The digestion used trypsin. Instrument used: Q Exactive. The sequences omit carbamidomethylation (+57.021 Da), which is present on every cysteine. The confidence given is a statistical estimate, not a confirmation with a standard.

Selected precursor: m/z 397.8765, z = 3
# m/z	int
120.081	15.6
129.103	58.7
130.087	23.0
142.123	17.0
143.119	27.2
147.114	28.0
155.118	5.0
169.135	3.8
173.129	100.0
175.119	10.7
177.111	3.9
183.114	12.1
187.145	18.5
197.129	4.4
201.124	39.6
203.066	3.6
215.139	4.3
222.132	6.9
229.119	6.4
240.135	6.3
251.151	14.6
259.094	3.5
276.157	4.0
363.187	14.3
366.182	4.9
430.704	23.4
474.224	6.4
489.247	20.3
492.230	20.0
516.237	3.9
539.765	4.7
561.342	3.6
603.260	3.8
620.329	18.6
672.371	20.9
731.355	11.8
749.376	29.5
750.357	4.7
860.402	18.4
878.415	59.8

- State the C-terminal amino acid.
  Lysine (K)

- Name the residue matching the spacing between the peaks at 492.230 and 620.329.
  The match is lysine (K): gap 128.099, residue mass 128.095.

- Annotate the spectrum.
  {"y1": 147.114, "y2": 276.157, "y3": 363.187, "y4": 492.230, "y5": 620.329, "y6": 749.376, "y7": 878.415, "y8²⁺": 489.247, "y9²⁺": 539.765, "b2": 215.139, "y1-H2O": 129.103, "y1-NH3": 130.087, "y4-H2O": 474.224, "y6-H2O": 731.355, "y6-H2O²⁺": 366.182, "y7-H2O": 860.402, "y7-H2O²⁺": 430.704, "b2-H2O": 197.129, "a2": 187.145, "TV-CO internal": 173.129, "TV-H2O internal": 183.114, "TV internal": 201.124, "VE internal": 229.119, "EE internal": 259.094, "EEKE internal": 516.237}

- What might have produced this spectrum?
  LTVEEKESEK
Estimated confidence: 99%

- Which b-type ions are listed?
  b2.

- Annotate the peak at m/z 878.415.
  m/z 878.415: y7, the last 7 residues (EEKESEK), charge 1+.

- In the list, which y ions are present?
  y1, y2, y3, y4, y5, y6, y7, y8 and y9.

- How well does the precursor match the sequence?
  The theoretical m/z is 397.8750, which gives an error of +3.9 ppm.